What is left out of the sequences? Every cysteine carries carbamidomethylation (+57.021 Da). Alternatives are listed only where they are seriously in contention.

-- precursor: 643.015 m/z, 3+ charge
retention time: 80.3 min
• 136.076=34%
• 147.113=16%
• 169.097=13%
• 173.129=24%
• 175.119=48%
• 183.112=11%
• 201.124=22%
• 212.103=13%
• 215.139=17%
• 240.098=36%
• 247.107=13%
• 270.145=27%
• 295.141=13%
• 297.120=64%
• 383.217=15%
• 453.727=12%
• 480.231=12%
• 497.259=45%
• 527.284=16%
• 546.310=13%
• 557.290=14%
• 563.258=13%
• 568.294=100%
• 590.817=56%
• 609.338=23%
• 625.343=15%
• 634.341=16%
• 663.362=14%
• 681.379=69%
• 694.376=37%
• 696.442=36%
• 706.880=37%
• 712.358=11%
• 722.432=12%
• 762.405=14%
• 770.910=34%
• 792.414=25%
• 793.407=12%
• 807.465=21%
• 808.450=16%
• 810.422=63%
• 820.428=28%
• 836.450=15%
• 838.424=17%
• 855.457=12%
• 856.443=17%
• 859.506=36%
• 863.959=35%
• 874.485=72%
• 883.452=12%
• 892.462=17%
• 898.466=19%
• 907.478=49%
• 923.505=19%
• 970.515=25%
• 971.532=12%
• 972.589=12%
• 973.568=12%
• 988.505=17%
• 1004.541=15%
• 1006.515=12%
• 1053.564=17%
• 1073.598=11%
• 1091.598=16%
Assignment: no peptide assigned
Precursor neutral mass: 1926.023 Da

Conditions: Sample organism: Mus musculus. Sample conditions: strain: C57BL/6; material: jejunum enterocytes. Digestion of the proteins employed trypsin. Method used for fragmentation: HCD.